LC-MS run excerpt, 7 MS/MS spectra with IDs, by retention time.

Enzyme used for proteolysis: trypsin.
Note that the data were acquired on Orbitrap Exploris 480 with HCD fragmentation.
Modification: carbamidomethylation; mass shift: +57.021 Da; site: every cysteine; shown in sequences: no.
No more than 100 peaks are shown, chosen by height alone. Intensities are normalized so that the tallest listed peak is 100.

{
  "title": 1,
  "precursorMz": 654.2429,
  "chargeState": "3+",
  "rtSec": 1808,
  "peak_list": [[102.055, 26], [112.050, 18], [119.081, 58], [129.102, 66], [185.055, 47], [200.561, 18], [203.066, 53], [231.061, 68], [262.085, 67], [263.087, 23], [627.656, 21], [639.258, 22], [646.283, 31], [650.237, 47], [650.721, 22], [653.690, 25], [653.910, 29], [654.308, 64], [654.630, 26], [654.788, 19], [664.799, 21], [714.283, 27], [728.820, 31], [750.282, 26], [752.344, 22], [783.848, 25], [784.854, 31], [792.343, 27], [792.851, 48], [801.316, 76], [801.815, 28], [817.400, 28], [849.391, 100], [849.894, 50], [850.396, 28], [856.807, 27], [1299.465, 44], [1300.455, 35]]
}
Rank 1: DDESSKPCCDQCACTK - probable
Fragment assignments: imm. E = 102.055 | y1-18 = 129.102 | a2 = 203.066 | b2 = 231.061 | y5 = 639.258 | y10^2 = 650.237 | y11^2 = 714.283 | y13^2 = 801.316 | y13^2 13C = 801.815 | y10 = 1299.465

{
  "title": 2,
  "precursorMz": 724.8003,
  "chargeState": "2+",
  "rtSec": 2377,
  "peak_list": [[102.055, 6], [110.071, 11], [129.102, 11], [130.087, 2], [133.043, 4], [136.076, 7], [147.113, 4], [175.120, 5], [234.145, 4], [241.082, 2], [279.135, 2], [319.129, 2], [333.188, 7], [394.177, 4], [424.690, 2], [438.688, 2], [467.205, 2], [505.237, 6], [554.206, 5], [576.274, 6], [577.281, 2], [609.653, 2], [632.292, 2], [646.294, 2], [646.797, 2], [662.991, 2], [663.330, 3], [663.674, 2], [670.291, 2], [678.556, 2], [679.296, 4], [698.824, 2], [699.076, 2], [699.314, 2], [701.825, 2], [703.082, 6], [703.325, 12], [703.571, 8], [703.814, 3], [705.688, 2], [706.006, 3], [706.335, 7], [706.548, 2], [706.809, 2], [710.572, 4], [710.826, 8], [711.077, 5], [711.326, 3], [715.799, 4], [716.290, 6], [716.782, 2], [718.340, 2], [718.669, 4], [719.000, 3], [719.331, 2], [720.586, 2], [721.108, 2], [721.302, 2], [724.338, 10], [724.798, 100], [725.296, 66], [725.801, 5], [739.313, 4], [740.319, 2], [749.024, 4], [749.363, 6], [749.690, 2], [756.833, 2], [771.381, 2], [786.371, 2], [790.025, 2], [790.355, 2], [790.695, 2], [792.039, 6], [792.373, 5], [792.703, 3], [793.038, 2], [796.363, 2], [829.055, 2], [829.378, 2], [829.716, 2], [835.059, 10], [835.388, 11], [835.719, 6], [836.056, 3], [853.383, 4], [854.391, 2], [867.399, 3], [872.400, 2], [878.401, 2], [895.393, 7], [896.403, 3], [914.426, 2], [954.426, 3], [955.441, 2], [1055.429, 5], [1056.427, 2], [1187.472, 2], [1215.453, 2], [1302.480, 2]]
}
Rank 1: CTRFCGICCSK - probable
Fragment assignments: y1-18 = 129.102 | y1-17 = 130.087 | a1 = 133.043 | y1 = 147.113 | y2 = 234.145 | y3 = 394.177 | y4 = 554.206 | parent-18^2 = 715.799 | parent-17^2 = 716.290 | parent^2 = 724.798 | parent^2 13C = 725.296 | parent^2 13C2 = 725.801 | a7 = 867.399 | b7 = 895.393 | b7 13C = 896.403 | b8 = 1055.429 | b8 13C = 1056.427 | b9 = 1215.453 | b10 = 1302.480

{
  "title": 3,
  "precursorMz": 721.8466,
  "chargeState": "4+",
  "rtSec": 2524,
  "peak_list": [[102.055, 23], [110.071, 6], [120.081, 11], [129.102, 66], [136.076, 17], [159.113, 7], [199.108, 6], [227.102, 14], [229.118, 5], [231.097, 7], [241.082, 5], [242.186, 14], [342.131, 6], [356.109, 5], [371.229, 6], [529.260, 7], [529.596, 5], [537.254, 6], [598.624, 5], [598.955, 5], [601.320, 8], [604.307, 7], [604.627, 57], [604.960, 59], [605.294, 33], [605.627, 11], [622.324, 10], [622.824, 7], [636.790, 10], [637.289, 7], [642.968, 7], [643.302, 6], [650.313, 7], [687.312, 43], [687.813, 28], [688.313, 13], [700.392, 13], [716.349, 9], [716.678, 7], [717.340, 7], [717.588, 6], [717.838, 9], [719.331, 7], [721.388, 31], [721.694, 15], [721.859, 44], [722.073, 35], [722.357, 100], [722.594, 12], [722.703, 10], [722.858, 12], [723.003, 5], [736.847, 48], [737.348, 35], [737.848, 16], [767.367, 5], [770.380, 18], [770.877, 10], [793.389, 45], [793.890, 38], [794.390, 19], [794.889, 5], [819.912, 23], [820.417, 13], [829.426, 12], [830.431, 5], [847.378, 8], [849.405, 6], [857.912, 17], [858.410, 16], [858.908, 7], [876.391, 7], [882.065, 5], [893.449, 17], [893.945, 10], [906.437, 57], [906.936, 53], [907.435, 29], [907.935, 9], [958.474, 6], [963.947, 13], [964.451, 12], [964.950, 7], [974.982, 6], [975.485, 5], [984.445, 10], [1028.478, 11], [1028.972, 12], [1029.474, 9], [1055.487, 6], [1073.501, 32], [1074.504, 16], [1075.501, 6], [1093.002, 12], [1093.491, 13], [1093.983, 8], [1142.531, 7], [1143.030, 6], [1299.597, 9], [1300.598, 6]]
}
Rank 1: LKETEVEEDPELVTCKHQCQQQR - secure
Fragment assignments: imm. E = 102.055 | imm. H = 110.071 | internal PE-28 = 199.108 | internal PE = 227.102 | internal EV = 229.118 | internal ET = 231.097 | b2 = 242.186 | internal EDP = 342.131 | b3 = 371.229 | y12^3 = 529.260 | y12^3 13C = 529.596 | b9^2 = 537.254 | b5 = 601.320 | y14^3 = 604.627 | y14^3 13C = 604.960 | y14^3 13C2 = 605.294 | y14^3 13C3 = 605.627 | y9^2 = 636.790 | y9^2 13C = 637.289 | y15^3 = 642.968 | y15^3 13C = 643.302 | y10^2 = 687.312 | y10^2 13C = 687.813 | y10^2 13C2 = 688.313 | b6 = 700.392 | parent-18^4 = 717.340 | parent-17^4 = 717.588 | parent-17^4 13C = 717.838 | y5 = 719.331 | y11^2 = 736.847 | y11^2 13C = 737.348 | y11^2 13C2 = 737.848 | y12^2 = 793.389 | y12^2 13C = 793.890 | y12^2 13C2 = 794.390 | y12^2 13C3 = 794.889 | b7 = 829.426 | b7 13C = 830.431 | y6 = 847.378 | y13-17^2 = 849.405 | y13^2 = 857.912 | y13^2 13C = 858.410 | y13^2 13C2 = 858.908 | y14^2 = 906.437 | y14^2 13C = 906.936 | y14^2 13C2 = 907.435 | y14^2 13C3 = 907.935 | b8 = 958.474 | y15^2 = 963.947 | y15^2 13C = 964.451 | y15^2 13C2 = 964.950 | y7 = 984.445 | y16^2 = 1028.478 | y16^2 13C = 1028.972 | y16^2 13C2 = 1029.474 | b9-18 = 1055.487 | b9 = 1073.501 | b9 13C = 1074.504 | b9 13C2 = 1075.501 | y17^2 = 1093.002 | y18^2 = 1142.531 | y18^2 13C = 1143.030 | b11 = 1299.597 | b11 13C = 1300.598

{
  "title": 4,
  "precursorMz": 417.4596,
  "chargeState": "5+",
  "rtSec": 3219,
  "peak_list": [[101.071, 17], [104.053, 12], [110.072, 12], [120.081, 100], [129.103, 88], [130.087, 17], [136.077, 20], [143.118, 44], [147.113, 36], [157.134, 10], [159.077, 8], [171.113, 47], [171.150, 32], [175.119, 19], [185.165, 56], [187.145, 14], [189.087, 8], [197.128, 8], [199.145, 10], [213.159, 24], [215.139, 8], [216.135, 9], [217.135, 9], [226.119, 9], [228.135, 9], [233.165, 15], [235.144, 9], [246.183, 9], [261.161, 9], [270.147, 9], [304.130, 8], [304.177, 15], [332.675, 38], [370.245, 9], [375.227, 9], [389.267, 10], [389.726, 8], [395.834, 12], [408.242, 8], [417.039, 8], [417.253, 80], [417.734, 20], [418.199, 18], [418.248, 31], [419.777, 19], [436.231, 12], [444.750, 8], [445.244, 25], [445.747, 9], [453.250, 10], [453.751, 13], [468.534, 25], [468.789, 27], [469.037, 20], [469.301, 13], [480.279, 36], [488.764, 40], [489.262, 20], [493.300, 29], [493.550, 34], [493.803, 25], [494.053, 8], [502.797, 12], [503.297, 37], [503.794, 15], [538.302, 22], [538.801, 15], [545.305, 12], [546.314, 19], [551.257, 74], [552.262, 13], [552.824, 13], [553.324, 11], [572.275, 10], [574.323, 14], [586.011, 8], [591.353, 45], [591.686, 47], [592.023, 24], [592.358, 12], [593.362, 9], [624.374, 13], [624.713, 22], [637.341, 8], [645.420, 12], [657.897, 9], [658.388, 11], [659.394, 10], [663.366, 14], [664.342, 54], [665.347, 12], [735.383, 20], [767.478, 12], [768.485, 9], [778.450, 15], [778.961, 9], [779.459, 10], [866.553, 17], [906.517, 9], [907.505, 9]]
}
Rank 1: LVVSKNKPLVVQFQKLDK - secure
Fragment assignments: imm. Q = 101.071 | imm. F = 120.081 | y1-18 = 129.103 | y1-17 = 130.087 | y1 = 147.113 | a2 = 185.165 | b2 = 213.159 | internal QKL = 370.245 | y3 = 375.227 | y6^2 = 389.726 | y7-18^2 = 444.750 | y7-17^2 = 445.244 | y7-17^2 13C = 445.747 | y7^2 = 453.751 | y9^2 = 552.824 | y9^2 13C = 553.324 | y15^3 = 591.353 | y15^3 13C = 591.686 | y15^3 13C2 = 592.023 | y15^3 13C3 = 592.358 | y16^3 = 624.374 | y16^3 13C = 624.713 | y11^2 = 657.897 | y6 = 778.450 | y13^2 = 778.961 | y13^2 13C = 779.459 | b8 = 866.553

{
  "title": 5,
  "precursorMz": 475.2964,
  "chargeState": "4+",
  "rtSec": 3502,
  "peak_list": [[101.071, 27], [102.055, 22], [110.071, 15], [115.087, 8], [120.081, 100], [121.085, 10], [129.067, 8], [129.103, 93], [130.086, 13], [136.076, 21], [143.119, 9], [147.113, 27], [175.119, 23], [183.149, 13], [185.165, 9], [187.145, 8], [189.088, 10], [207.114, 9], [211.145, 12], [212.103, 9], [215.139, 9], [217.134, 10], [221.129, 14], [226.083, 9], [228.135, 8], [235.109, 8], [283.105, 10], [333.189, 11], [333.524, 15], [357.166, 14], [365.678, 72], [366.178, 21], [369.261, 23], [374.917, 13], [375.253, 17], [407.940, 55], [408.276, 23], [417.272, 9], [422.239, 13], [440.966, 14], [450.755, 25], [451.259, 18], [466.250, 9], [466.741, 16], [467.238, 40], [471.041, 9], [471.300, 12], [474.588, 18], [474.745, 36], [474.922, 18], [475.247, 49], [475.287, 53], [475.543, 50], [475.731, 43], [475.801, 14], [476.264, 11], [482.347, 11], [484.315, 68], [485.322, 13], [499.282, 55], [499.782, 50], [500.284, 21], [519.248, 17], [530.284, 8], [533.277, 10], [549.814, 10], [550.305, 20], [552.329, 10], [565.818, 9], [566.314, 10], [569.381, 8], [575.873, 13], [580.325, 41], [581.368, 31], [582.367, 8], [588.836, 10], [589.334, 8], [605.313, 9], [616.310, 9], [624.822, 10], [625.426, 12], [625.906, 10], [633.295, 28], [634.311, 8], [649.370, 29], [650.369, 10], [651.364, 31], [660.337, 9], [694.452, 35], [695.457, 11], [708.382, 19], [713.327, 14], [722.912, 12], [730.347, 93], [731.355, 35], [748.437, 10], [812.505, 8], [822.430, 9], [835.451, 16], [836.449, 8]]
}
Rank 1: RLVLSKNKPLVVQFQK selected as M+1 - probable
Fragment assignments: imm. Q = 101.071 | imm. F = 120.081 | imm. F 13C = 121.085 | y1-18 = 129.103 | y1-17 = 130.086 | y1 = 147.113 | b3 = 369.261 | y3 = 422.239 | b4 = 482.347 | y4-17 = 533.277 | y4 = 550.305 | b5 = 569.381 | y5 = 649.370 | y5 13C = 650.369 | y6 = 748.437

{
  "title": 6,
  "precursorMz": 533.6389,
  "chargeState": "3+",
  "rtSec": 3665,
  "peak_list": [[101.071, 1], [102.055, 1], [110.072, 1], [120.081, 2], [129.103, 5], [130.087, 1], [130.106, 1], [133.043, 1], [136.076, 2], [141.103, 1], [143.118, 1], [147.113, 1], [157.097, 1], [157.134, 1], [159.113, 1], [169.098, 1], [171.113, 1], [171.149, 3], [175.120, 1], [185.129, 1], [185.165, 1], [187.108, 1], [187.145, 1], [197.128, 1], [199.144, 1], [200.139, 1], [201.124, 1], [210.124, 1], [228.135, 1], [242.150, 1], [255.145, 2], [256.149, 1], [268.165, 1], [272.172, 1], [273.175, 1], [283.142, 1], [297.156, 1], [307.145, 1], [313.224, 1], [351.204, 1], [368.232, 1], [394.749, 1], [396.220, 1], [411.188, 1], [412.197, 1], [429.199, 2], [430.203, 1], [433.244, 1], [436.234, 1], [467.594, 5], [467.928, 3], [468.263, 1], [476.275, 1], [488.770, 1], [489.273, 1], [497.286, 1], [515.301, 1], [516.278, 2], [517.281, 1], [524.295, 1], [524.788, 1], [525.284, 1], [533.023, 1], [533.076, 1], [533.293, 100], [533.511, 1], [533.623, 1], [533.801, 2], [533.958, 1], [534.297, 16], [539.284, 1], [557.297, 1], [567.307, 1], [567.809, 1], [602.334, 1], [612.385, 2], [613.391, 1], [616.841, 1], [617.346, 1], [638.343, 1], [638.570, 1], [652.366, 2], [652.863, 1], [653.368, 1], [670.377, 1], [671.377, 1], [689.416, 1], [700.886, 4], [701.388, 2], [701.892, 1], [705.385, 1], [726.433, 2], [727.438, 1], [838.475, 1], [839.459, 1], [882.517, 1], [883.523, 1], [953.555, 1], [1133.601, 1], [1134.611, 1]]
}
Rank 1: VVPAVSEEVKDSLVK - secure
Fragment assignments: imm. E = 102.055 | y1-18 = 129.103 | y1-17 = 130.087 | y1-18 13C = 130.106 | y1 = 147.113 | a2 = 171.149 | b2 = 199.144 | y7^2 = 394.749 | y13^3 = 467.594 | y13^3 13C = 467.928 | y13^3 13C2 = 468.263 | y10^2 = 567.307 | y10^2 13C = 567.809 | y11^2 = 616.841 | y11^2 13C = 617.346 | y12^2 = 652.366 | y12^2 13C = 652.863 | y12^2 13C2 = 653.368 | y6 = 689.416 | y13^2 = 700.886 | y13^2 13C = 701.388 | y13^2 13C2 = 701.892 | y10 = 1133.601 | y10 13C = 1134.611

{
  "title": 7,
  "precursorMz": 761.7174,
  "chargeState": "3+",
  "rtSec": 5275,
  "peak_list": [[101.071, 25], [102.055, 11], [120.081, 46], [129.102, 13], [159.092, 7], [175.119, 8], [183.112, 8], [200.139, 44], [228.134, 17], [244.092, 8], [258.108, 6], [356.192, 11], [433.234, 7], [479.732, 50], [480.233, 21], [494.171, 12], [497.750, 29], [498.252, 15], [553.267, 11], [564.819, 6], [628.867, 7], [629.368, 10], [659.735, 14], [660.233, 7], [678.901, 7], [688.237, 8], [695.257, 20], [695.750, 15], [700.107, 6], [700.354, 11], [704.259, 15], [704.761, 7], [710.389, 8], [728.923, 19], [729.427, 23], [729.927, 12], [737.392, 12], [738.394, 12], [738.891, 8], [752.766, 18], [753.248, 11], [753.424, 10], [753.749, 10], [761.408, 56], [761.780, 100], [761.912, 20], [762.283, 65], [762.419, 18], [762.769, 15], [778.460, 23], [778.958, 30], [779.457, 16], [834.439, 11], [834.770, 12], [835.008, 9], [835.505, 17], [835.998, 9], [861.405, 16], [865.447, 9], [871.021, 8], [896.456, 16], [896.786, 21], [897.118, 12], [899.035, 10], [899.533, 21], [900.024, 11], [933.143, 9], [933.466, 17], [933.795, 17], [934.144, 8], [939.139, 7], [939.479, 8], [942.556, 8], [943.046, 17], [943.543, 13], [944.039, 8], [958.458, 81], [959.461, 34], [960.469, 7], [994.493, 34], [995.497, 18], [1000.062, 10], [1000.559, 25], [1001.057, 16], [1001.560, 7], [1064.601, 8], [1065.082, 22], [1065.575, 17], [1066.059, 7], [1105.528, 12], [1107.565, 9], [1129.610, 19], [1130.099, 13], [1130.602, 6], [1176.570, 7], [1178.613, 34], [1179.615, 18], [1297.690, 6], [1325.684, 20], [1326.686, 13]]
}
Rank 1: [Gln->pyro-Glu]-QIERQVQELAFPGSAQDVER - secure
Fragment assignments: imm. Q = 101.071 | imm. E = 102.055 | imm. F = 120.081 | y1 = 175.119 | internal QVQ = 356.192 | b7^2 = 433.234 | y9^2 = 479.732 | y9^2 13C = 480.233 | b8^2 = 497.750 | b8^2 13C = 498.252 | y10^2 = 553.267 | b6 = 737.392 | y8 = 861.405 | b7 = 865.447 | y9 = 958.458 | y9 13C = 959.461 | y9 13C2 = 960.469 | b8 = 994.493 | b8 13C = 995.497 | y10 = 1105.528 | b9 = 1107.565 | y11 = 1176.570 | b10 = 1178.613 | b10 13C = 1179.615 | a11 = 1297.690 | b11 = 1325.684 | b11 13C = 1326.686